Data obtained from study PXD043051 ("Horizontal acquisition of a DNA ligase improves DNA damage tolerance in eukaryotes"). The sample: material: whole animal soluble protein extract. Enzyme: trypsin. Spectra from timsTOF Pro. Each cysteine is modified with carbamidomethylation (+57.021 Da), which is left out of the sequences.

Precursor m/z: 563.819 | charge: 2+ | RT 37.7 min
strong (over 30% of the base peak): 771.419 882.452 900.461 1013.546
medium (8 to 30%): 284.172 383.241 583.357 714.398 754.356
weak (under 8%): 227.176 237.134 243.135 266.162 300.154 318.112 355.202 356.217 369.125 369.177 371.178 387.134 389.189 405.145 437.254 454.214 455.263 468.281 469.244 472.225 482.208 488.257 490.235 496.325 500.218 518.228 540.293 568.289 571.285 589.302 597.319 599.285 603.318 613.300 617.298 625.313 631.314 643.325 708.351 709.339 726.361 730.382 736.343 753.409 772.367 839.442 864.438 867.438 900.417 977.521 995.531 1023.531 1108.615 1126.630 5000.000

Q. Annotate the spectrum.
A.
284.172: y(2)
383.241: y(3)
496.325: y(4)
583.357: y(5)
714.398: y(6)
771.419: y(7)
900.461: y(8)
1013.546: y(9)
227.176: b(2)
356.217: b(3)
631.314: b(6)
266.162: y(2)-H2O
753.409: y(7)-H2O
882.452: y(8)-H2O
995.531: y(9)-H2O
613.300: b(6)-H2O
603.318: a(6)
1126.630: p
237.134: internal-VH
243.135: internal-LE
300.154: internal-LEG
318.112: internal-EGM
389.189: internal-GMSI
405.145: internal-EGMS
437.254: internal-SIVH

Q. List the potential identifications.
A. ILEGMSIVHK
Confidence: secure

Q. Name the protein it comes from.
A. Peptidyl-prolyl cis-trans isomerase (XAT740_LOCUS11729, A0A814EQ91, Adineta ricciae), residues 158 to 167.

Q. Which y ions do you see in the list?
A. y2, y3, y4, y5, y6, y7, y8 and y9.

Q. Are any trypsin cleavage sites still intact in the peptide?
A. Count: 0.

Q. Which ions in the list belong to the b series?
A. b2, b3 and b6.